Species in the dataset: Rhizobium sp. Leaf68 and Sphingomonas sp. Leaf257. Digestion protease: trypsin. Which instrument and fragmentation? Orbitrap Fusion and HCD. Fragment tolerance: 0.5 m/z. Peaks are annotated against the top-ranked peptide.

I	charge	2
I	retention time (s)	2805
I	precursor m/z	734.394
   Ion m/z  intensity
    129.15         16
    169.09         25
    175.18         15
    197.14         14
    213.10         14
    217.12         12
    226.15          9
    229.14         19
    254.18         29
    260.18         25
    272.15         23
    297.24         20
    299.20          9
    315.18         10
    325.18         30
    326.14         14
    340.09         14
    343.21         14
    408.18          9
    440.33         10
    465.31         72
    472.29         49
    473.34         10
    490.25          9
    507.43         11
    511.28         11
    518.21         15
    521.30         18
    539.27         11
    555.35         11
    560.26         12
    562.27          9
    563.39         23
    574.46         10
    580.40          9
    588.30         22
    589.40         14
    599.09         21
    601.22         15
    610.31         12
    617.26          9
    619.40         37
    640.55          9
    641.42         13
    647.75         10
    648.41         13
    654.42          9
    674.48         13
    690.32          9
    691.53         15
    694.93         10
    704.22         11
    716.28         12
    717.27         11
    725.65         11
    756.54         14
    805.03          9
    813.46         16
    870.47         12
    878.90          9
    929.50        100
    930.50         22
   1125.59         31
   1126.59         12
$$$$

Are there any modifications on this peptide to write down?
None to report.

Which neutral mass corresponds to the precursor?
1466.773 Da, i.e. (m/z − 1.00728) × 2.

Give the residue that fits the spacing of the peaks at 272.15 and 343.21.
The interval measures 71.06 and matches alanine (A), residue mass 71.04.

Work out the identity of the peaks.
- y1, 175.18
- y5, 589.40
- y8, 929.50
- y8(2+), 465.31
- y10, 1125.59
- y10(2+), 563.39
- b3, 272.15
- b4, 343.21
- b5, 440.33
- b6, 539.27
- b3-H2O, 254.18
- b4-H2O, 325.18
- b6-H2O, 521.30
- a4, 315.18
- a6, 511.28
- prec-H2O(2+), 725.65
- y8 13C, 930.50
- y10 13C, 1126.59

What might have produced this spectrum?
LGTAPVPQDELATR
Reliability: near certain, 99%

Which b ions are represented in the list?
b3, b4, b5 and b6.